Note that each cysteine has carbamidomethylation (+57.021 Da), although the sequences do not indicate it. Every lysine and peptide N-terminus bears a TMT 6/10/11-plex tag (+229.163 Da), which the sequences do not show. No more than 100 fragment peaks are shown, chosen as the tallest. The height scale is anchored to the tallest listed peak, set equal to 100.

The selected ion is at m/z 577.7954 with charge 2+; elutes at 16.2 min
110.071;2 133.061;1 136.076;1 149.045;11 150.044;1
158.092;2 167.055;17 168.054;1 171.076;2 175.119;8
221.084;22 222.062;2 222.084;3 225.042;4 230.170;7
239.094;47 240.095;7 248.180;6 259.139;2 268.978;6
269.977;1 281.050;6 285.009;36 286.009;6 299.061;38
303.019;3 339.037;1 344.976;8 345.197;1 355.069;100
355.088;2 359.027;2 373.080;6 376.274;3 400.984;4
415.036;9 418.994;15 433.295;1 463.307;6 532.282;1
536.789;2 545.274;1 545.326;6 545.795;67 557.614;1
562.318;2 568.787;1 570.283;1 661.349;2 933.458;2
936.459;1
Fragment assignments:
| m/z | ion |
|---|---|
| 175.119 | y1+ +R |
| 661.349 | b4+ |
| 158.092 | y1-NH3+ |
| 259.139 | y2-NH3+ |
| 562.318 | a3+ |
| 545.795 | parent-CH4SO++ |
| 568.787 | parent-H2O++ |
| 230.170 | tag ion |
Sequence: SSWAM[Oxidation]ATR, highly likely
Theoretical neutral mass: 1153.5753 Da
Explained intensity: 19%
Bonds covered: 2 of 7
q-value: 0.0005
Measured neutral mass: 1153.576 Da

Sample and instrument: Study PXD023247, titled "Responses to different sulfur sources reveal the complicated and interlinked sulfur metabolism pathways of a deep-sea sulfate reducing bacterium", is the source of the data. Sample origin: Oceanidesulfovibrio marinus. Experimental condition: run type: fraction series; strain: CS1; material: cells. Proteins were cut into peptides with trypsin. Acquired on Q Exactive Plus with HCD.